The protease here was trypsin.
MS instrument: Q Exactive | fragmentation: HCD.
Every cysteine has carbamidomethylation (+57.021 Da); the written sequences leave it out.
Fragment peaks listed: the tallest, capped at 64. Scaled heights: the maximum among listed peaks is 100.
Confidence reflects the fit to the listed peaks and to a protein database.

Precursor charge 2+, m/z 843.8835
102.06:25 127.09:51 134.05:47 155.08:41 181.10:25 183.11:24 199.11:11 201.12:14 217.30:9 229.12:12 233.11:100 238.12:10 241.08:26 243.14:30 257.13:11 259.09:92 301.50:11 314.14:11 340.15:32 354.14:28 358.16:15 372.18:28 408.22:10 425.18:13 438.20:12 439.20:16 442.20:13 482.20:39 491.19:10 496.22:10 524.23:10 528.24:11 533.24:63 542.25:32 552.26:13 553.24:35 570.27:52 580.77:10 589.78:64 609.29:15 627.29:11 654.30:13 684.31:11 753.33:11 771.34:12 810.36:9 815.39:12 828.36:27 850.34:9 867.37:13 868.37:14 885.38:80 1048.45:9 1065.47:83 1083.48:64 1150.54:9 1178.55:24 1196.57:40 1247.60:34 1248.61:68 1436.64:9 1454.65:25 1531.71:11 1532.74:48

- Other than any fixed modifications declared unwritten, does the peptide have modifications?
  No reportable modification.

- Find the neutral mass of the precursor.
  Using (m/z − 1.00728) × 2, the mass is 1685.752 Da.

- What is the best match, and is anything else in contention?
  QGAGGAGAGGSGGPTIEEVD
Confidence: high

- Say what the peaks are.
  {"134.05": "y1", "233.11": "y2", "491.19": "y4", "257.13": "b3", "314.14": "b4", "442.20": "b6", "570.27": "b8", "627.29": "b9", "684.31": "b10", "771.34": "b11", "828.36": "b12", "885.38": "b13", "1083.48": "b15", "1196.57": "b16", "1454.65": "b18", "354.14": "b5-NH3", "425.18": "b6-NH3", "482.20": "b7-NH3", "552.26": "b8-H2O", "553.24": "b8-NH3", "609.29": "b9-H2O", "753.33": "b11-H2O", "810.36": "b12-H2O", "867.37": "b13-H2O", "868.37": "b13-NH3", "1065.47": "b15-H2O", "1178.55": "b16-H2O", "1436.64": "b18-H2O", "127.09": "int. GP-CO", "155.08": "int. GP", "181.10": "int. PT-H2O", "199.11": "int. PT", "201.12": "int. EV-CO", "229.12": "int. EV", "241.08": "int. EE-H2O", "243.14": "int. IE", "259.09": "int. EE", "340.15": "int. EEV-H2O", "358.16": "int. EEV", "372.18": "int. IEE", "102.06": "imm E"}

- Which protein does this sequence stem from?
  Heat shock 70 kDa protein (P08106, Gallus gallus), residues 615 to 634 (shared; other genes: 2).